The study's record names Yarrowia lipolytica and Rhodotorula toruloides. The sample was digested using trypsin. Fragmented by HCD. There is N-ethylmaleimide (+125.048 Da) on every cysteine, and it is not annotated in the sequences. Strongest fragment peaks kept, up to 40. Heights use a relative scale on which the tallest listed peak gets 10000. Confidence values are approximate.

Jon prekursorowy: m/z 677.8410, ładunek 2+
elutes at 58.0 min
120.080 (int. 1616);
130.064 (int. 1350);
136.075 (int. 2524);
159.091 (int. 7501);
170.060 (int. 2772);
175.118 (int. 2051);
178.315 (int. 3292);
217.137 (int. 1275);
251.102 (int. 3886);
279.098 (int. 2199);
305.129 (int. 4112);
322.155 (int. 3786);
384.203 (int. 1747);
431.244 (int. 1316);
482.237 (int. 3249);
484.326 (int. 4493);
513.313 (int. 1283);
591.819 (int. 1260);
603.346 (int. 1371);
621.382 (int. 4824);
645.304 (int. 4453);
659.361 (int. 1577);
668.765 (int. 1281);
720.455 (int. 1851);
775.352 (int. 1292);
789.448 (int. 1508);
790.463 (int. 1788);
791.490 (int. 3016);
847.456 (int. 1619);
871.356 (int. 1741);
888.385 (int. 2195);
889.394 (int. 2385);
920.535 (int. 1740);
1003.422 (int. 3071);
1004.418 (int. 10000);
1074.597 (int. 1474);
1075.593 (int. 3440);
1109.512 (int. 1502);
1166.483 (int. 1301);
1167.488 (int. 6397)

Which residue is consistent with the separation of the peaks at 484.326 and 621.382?
Measured gap 137.056 versus residue mass 137.059: a match to histidine (H).

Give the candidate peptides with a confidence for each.
GDDFEAVHPVIR
Confidence: 0.99
Other contenders: none

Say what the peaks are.
* 175.118 = y1 +R
* 484.326 = y4 +PVI
* 621.382 = y5 +H
* 720.455 = y6 +V
* 791.490 = y7 +A
* 920.535 = y8 +E
* 591.819 = y10^2 +DF
* 871.356 = b8
* 120.080 = immonium F

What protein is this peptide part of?
Putative TfdA family taurine dioxygenase (FGENESH: predicted gene_16.78, A0A0K3CV70, Rhodotorula toruloides), residues 280 to 291.

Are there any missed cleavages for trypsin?
No missed cleavages.

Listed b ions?
b8.

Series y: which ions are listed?
y1, y4, y5, y6, y7, y8 and y10.